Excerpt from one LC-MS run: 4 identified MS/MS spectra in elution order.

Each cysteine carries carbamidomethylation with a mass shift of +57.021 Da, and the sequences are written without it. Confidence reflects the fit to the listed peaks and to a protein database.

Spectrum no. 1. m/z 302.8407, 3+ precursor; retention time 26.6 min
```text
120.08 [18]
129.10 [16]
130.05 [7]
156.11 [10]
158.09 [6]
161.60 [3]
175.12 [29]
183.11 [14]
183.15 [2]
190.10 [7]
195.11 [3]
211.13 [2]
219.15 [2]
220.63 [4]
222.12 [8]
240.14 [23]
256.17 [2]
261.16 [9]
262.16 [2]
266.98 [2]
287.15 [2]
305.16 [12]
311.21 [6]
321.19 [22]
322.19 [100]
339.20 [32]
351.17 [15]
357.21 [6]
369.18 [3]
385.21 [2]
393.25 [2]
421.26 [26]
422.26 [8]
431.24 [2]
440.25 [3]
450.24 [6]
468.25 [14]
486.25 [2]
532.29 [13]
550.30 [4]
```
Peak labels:
- imm. F, 120.08
- y1-NH3, 158.09
- y2++, 161.60
- y1, 175.12
- y3++, 211.13
- b2-H2O, 240.14
- y2-NH3, 305.16
- y2, 322.19
- b3-H2O, 339.20
- b3, 357.21
- y3, 421.26
- b4-H2O, 468.25
- b4, 486.25
- y4-H2O, 532.29
- y4, 550.30
Putative peptide: EKVEVFR
Confidence: good, 95%

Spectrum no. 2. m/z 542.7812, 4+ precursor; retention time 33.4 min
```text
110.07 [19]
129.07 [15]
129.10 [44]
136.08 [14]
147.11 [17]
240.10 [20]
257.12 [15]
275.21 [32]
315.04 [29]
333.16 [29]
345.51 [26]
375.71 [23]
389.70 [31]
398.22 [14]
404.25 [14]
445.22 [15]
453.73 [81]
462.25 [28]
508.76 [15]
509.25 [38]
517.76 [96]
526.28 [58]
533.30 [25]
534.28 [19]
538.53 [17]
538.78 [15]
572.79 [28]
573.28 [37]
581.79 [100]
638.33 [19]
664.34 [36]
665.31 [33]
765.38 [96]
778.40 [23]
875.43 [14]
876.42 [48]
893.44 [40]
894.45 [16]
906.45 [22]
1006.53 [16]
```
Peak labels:
- imm. H, 110.07
- y1-H2O, 129.10
- y1, 147.11
- internal QQ, 257.12
- y2, 275.21
- b5++, 333.16
- b8+++, 345.51
- b6++, 389.70
- y3, 404.25
- b7-NH3++, 445.22
- b7++, 453.73
- b8-H2O++, 508.76
- b8-NH3++, 509.25
- b8++, 517.76
- y4, 533.30
- precursor-NH3++++, 538.53
- precursor-NH3++++ isotope, 538.78
- b9-H2O++, 572.79
- b9-NH3++, 573.28
- b9++, 581.79
- b10++, 638.33
- y5, 664.34
- b5, 665.31
- y6, 765.38
- b6, 778.40
- y7-H2O, 875.43
- y7-NH3, 876.42
- y7, 893.44
- b7, 906.45
- y8, 1006.53
Putative peptide: QRHENIQQQLQTMEEKK
Confidence: firm, 98%

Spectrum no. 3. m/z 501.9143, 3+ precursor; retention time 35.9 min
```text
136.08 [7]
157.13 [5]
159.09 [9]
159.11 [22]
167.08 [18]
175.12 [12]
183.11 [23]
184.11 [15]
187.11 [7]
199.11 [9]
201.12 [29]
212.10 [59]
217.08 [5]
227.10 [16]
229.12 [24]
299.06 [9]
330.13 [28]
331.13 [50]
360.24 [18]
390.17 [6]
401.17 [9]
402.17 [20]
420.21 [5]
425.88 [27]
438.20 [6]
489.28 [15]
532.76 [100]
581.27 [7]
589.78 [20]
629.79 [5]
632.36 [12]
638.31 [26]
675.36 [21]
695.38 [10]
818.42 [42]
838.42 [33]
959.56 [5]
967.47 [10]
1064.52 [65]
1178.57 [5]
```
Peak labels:
- imm. Y, 136.08
- imm. W, 159.09
- y1, 175.12
- internal PN-CO, 184.11
- internal PE-CO, 199.11
- a2, 201.12
- internal PN, 212.10
- internal PE, 227.10
- b2, 229.12
- y3, 360.24
- internal PEY, 390.17
- y10+++, 425.88
- internal PNPE, 438.20
- y4, 489.28
- y8++, 532.76
- y9-NH3++, 581.27
- y9++, 589.78
- y10-NH3++, 629.79
- y10++, 638.31
- y5, 675.36
- y6, 838.42
- y7, 967.47
- y8, 1064.52
- y9, 1178.57
Putative peptide: LDPNPEYWEGKR
Confidence: firm, 99%

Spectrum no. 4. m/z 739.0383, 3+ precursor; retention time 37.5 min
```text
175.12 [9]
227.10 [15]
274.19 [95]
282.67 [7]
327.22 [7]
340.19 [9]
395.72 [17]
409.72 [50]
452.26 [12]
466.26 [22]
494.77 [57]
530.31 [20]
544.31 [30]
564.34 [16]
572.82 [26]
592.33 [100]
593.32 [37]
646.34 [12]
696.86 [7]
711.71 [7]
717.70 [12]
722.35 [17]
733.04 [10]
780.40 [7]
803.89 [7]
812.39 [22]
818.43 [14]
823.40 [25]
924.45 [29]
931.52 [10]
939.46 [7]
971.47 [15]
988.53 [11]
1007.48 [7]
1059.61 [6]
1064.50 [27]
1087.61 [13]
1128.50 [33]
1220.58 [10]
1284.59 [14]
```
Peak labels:
- y1, 175.12
- internal PE, 227.10
- y2, 274.19
- b3, 327.22
- internal PEL, 340.19
- b7++, 409.72
- b8++, 466.26
- b9++, 494.77
- b10++, 544.31
- a5, 564.34
- b11++, 572.82
- b5, 592.33
- b12++, 646.34
- b13++, 696.86
- precursor-CH4SO+++, 717.70
- y6, 722.35
- precursor-H2O+++, 733.04
- y15-CH4SO++, 780.40
- y15++, 812.39
- b7, 818.43
- y7, 823.40
- y8, 924.45
- b8, 931.52
- b18++, 971.47
- b9, 988.53
- y9-CH4SO, 1007.48
- a10, 1059.61
- y10-CH4SO, 1064.50
- b10, 1087.61
- y10, 1128.50
- y12, 1284.59
Putative peptide: GIRQHPELGVGM[Oxidation]TTEGFDVR
Confidence: firm, 99%

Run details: Organism of origin: Homo sapiens. The digestion used trypsin. Fragmentation = HCD.